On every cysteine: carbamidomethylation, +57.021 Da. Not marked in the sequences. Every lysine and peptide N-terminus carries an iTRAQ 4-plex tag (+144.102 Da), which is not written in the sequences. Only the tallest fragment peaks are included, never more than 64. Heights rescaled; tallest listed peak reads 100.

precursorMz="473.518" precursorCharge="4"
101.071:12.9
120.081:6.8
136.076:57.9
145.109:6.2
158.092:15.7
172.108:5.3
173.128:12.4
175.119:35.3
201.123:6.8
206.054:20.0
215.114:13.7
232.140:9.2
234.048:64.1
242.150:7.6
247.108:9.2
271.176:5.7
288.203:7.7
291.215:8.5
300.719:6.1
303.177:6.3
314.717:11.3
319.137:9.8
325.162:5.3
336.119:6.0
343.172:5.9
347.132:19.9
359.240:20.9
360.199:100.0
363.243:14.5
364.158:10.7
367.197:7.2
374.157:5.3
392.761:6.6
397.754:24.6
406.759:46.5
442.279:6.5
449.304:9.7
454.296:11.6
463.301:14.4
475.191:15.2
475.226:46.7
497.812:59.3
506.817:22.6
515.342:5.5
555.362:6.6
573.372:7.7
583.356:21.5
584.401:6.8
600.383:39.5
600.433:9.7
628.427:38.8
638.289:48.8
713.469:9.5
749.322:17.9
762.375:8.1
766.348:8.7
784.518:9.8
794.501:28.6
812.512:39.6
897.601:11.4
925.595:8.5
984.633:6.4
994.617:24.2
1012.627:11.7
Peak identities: y(1) +R at 175.119, y(2) +G at 232.140, y(3) +A at 303.177, y(4) +G at 360.199, y(5) +D at 475.226, y(6) +Y at 638.289, y(7) +Q at 766.348, b(3) +RLT at 515.342, b(4) +L at 628.427, b(4)++ at 314.717, b(5)++ +P at 363.243, b(6) +S at 812.512, b(6)++ at 406.759, b(7) +L at 925.595, b(7)++ at 463.301, b(8) +S at 1012.627, b(8)++ at 506.817, y(1)-NH3 at 158.092, y(2)-NH3 at 215.114, y(4)-NH3 at 343.172, y(7)-NH3 at 749.322, b(6)-H2O at 794.501, b(6)-H2O++ at 397.754, b(7)-H2O++ at 454.296, b(8)-H2O at 994.617, b(8)-H2O++ at 497.812, a(4) at 600.433, a(6) at 784.518, a(7) at 897.601, a(8) at 984.633, int SL-CO at 173.128, int SL at 201.123, int LQ at 242.150, int YDG at 336.119, immonium Q at 101.071, immonium Y at 136.076, cleaved tag at 145.109
Proposed peptide: RLTLPSLSLQYDGAGR (very high)
Mods: only the fixed ones
Chemical formula: C80[13C]3H139N24[15N]O25
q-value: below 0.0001
Protein match: Alpha-N-acetylgalactosaminide alpha-2,6-sialyltransferase 2 (St6galnac2, C0J8I2)
Observed mass: 1890.043 Da

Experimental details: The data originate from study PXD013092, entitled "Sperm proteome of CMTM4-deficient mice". Taxonomy: Mus musculus. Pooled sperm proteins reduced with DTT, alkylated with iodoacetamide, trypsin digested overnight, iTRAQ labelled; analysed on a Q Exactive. Sample conditions: material: sperm; itraq mix: Cmtm4 knockout and wild type. Digested with trypsin. Acquired on Q Exactive.